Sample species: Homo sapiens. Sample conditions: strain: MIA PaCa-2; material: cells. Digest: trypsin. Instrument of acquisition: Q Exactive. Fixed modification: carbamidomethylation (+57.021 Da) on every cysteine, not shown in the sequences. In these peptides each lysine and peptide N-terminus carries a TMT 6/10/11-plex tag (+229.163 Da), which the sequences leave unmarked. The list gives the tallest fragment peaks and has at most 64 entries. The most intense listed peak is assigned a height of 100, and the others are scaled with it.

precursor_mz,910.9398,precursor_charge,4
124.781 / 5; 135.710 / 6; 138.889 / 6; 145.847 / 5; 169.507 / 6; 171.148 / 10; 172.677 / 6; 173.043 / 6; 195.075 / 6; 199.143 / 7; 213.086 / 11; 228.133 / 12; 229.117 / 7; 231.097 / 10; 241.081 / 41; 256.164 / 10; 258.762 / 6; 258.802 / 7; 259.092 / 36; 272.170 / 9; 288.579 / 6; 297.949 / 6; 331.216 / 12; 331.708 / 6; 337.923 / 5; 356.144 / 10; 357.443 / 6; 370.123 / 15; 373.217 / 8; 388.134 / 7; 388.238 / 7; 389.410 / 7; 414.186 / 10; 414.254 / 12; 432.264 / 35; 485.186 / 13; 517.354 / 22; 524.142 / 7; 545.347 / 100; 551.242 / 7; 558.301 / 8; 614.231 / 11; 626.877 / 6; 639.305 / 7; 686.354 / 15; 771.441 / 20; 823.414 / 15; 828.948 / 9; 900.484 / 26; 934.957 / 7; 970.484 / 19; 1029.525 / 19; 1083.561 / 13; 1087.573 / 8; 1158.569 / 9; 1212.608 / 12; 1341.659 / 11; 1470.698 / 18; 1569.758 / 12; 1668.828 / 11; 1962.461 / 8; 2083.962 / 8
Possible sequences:
  TTIPEEEEEEEEAAGVVVEEELFHQQGTPR (0.99)
Calculated mass: 3639.7267 Da
Backbone bonds with an ion: 19 of 29
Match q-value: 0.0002
Protein: Lamin-B1 (LMNB1, P20700)
Residues: 548-577
Species: Homo sapiens
Precursor neutral mass: 3639.730 Da
Residues whose order the peaks leave open: P4-E5, E9-V16, Q26-G27, P29-R30
Interpreted peaks:
m/z 545.347: b3
m/z 241.081: int(EE-18)
m/z 259.092: int(EE)
m/z 432.264: b2
m/z 900.484: b6
m/z 517.354: a3
m/z 771.441: b5
m/z 1029.525: b7
m/z 970.484: y8
m/z 1470.698: y12
m/z 686.354: y6
m/z 370.123: int(EEE-18)
m/z 823.414: y7
m/z 1083.561: y9
m/z 485.186: int(PEEE)
m/z 331.216: b1
m/z 1212.608: y10
m/z 414.254: b2-18
m/z 1569.758: y13
m/z 228.133: int(AGV)
m/z 1668.828: y14
m/z 1341.659: y11
m/z 614.231: int(PEEEE)
m/z 256.164: int(GVV)
m/z 356.144: int(PEE)
m/z 231.097: int(EE-28)
m/z 171.148: int(VV-28)
m/z 1158.569: b8
m/z 272.170: y2
m/z 373.217: y3
m/z 558.301: y5
m/z 199.143: int(VV)
m/z 388.134: int(EEE)
m/z 229.117: int(VE)